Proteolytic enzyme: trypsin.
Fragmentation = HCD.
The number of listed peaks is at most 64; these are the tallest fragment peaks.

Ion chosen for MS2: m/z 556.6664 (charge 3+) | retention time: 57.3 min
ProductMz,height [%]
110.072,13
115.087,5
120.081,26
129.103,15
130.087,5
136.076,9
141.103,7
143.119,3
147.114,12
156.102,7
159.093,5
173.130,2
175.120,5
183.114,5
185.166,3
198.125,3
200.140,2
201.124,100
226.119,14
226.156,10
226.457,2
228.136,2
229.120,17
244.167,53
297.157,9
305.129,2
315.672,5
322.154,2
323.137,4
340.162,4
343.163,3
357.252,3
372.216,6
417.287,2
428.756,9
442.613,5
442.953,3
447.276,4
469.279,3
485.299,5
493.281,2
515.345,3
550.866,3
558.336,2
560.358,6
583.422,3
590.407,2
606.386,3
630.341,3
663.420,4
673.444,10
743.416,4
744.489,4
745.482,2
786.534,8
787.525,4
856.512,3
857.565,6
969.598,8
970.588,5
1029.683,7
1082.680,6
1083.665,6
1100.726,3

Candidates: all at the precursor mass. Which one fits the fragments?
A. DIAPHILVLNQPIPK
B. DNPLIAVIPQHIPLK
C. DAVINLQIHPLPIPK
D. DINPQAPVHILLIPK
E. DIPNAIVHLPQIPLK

D, i.e. DINPQAPVHILLIPK.

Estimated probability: 99%
Ion assignments: imm. H 110.072 | y1-H2O 129.103 | y1-NH3 130.087 | y1 147.114 | int PQ-CO 198.125 | int IN-CO 200.140 | a2 201.124 | int PQ 226.119 | y2-H2O 226.156 | int IN 228.136 | b2 229.120 | y2 244.167 | int PQA 297.157 | int NPQ 340.162 | b3 343.163 | y3 357.252 | y7²⁺ 417.287 | int PVHI 447.276 | int PQAPV 493.281 | y9²⁺ 515.345 | y10²⁺ 550.866 | int PVHIL 560.358 | y5 583.422 | y11-NH3²⁺ 606.386 | int PQAPVH 630.341 | y12²⁺ 663.420 | int PVHILL 673.444 | y9 1029.683 | y10 1100.726